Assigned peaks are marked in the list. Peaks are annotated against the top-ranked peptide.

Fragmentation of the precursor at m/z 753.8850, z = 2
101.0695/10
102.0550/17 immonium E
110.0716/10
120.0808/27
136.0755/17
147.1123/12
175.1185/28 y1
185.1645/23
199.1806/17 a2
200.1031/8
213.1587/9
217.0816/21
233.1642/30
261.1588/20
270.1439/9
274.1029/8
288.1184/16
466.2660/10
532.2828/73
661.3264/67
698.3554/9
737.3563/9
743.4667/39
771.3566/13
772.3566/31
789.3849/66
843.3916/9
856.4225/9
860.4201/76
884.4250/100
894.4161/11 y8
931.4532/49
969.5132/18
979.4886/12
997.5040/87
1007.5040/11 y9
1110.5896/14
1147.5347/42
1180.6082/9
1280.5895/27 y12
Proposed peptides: {"ILSGEIETLSDSSR": 0.90}
Modifications: none
Monoisotopic mass: 1505.7573 Da
Error: -1.2 ppm
Share of listed intensity explained: 10%
Bond coverage: 4 of 13
Precursor neutral mass: 1505.755 Da

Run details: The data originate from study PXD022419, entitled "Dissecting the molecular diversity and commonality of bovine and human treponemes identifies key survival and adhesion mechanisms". enzyme=trypsin. The instrument used was Q Exactive.